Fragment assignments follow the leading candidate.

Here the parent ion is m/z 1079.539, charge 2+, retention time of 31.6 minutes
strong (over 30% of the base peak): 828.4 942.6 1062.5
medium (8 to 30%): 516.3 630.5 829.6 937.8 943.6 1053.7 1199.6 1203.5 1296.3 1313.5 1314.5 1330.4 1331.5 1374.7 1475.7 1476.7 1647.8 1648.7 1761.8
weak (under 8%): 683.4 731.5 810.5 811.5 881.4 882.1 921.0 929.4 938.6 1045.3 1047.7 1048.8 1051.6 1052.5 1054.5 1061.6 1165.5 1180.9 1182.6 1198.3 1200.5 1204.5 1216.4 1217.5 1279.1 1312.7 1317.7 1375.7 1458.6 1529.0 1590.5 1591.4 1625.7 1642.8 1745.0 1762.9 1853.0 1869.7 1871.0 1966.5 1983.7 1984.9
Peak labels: 828.4 [y7], 942.6 [y8], 829.6 [y7 13C], 1475.7 [y13], 1330.4 [b13], 1313.5 [b13-NH3], 1374.7 [y12], 1203.5 [y10], 1647.8 [y15], 937.8 [y17++], 943.6 [y8 13C], 1476.7 [y13 13C], 630.5 [y5], 1331.5 [b13 13C], 1199.6 [b12-NH3], 1761.8 [y16], 1648.7 [y15 13C], 1314.5 [b13-NH3 13C], 516.3 [y4], 1375.7 [y12 13C], 811.5 [y7-NH3], 1312.7 [b13-H2O], 881.4 [y16++], 1762.9 [y16 13C], 683.4 [b7], 1853.0 [b18-NH3], 1317.7 [y11], 810.5 [y7-H2O], 1204.5 [y10 13C], 1529.0 [b15], 731.5 [y6], 1052.5 [b11-NH3], 1458.6 [y13-NH3], 1642.8 [b16], 1051.6 [b11-H2O], 1625.7 [b16-NH3], 1200.5 [b12-NH3 13C]
Suggested sequence: LGIINGDTGNNFNPTNNINR
Assignment confidence: 99%
Formula: C90H144N30O32 | Monoisotopic mass: 2157.0563 Da | Explained intensity: 68% | Bonds covered: 12 of 19 | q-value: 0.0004 | From protein: Endo-1,4-beta-xylanase A (xynA1_6, A0A136WIQ2) | Location: 187-206 | Protein's organism: Anaerotignum neopropionicum | Precursor neutral mass: 2157.063 Da

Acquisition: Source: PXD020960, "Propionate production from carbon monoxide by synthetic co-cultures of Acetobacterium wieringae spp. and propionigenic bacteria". Species in the dataset: Acetobacterium wieringae and Anaerotignum neopropionicum DSM 3847. The sample: strain: Acetobacterium wieringae strain JM + Anaerotignum neopropionicum DSM 3847; material: cell pellet; treatment: carbon monoxide with 20 mM acetate; medium: basal medium with 1 mM formate, 0.1 g/L yeast extract, 20 mM acetate, CO/N2/CO2 (50:30:20) headspace; time: day 15; extract: SDS lysate, in-gel trypsin digest; fraction: gel slice 1. Protease for the digest: trypsin. The measurements used LTQ Orbitrap as the mass spectrometer and CID for fragmentation. Fragment masses are of low resolution, good to about 0.5 m/z.